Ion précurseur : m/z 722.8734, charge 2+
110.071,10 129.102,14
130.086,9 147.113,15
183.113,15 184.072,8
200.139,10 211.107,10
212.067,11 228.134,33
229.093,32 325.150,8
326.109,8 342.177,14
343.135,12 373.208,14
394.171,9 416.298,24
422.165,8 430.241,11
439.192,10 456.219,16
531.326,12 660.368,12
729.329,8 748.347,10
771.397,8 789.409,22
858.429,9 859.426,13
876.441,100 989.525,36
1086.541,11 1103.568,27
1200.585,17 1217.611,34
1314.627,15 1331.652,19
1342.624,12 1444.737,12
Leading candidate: INNNLSEEDRLK
Estimated probability: 99%
Other possibilities: none close
Modified residues: none; Formula: C59H101N19O23; Bond coverage: 10 of 11; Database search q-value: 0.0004; Protein: Elongation factor Tu (LOC118266754, A0A2H1X2I4); Location: 439-450; Neutral mass: 1443.732 Da
Assigned peaks:
110.071,10 [unknown] 129.102,14 [y1-H2O]
130.086,9 [y1-NH3] 147.113,15 [y1]
183.113,15 [unknown] 184.072,8 [unknown]
200.139,10 [a2] 211.107,10 [b2-NH3]
212.067,11 [unknown] 228.134,33 [b2]
229.093,32 [internal NN] 325.150,8 [b3-NH3]
326.109,8 [unknown] 342.177,14 [b3]
343.135,12 [internal NNN] 373.208,14 [unknown]
394.171,9 [unknown] 416.298,24 [y3]
422.165,8 [unknown] 430.241,11 [unknown]
439.192,10 [b4-NH3] 456.219,16 [b4]
531.326,12 [y4] 660.368,12 [y5]
729.329,8 [unknown] 748.347,10 [unknown]
771.397,8 [y6-H2O] 789.409,22 [y6]
858.429,9 [y7-H2O] 859.426,13 [unknown]
876.441,100 [y7] 989.525,36 [y8]
1086.541,11 [y9-NH3] 1103.568,27 [y9]
1200.585,17 [y10-NH3] 1217.611,34 [y10]
1314.627,15 [y11-NH3] 1331.652,19 [y11]
1342.624,12 [unknown] 1444.737,12 [precursor]

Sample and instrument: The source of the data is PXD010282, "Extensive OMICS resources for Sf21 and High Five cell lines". The study covers Spodoptera frugiperda and Trichoplusia ni. Recorded for this sample: strain: Sf21; material: cells; extract: tryptic peptides, high pH reversed-phase prefractionated; method: MaxQuant Andromeda peak list, HCD FTMS. Enzymatic digestion was performed using trypsin. The peak lists were processed by MaxQuant, which moves fragments of known charge to their 1+ m/z.